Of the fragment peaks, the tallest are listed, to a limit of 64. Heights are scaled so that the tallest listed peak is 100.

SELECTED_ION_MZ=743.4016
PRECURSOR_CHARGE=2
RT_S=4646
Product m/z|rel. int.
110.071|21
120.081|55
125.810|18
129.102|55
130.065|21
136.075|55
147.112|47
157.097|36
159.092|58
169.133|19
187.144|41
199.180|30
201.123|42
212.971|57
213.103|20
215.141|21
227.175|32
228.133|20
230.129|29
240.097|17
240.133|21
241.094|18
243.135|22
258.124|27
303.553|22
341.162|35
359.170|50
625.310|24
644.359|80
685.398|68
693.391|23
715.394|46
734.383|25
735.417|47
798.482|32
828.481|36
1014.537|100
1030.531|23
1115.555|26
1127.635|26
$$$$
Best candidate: WATLGELAPSAELK
P(correct): 99%
Molecular formula: C68H108N16O21; Monoisotopic mass: 1484.7875 Da; Intensity explained: 43%; Bond coverage: 7 of 13; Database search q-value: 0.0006; From protein: TBC1 domain family member 2A (TBC1D2, A6QP29); Residues: 603-616; Organism: Bos taurus
What each peak is: 147.112 is y1+, 644.359 is y6+, 715.394 is y7+, 828.481 is y8+, 1014.537 is y10+, 1127.635 is y11+, 258.124 is b2+, 359.170 is b3+, 129.102 is y1-H2O+, 341.162 is b3-H2O+, 230.129 is a2+, 734.383 is precursor-H2O++, 159.092 is imm(W)

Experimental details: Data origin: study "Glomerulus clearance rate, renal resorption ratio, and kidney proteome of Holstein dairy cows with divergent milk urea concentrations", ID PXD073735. Sample origin: Bos taurus. Sample conditions: strain: German Holstein; material: kidney cortex and medulla; medium: total mixed ration, 15% crude protein. Proteolysis: trypsin. The data come from Q Exactive HF.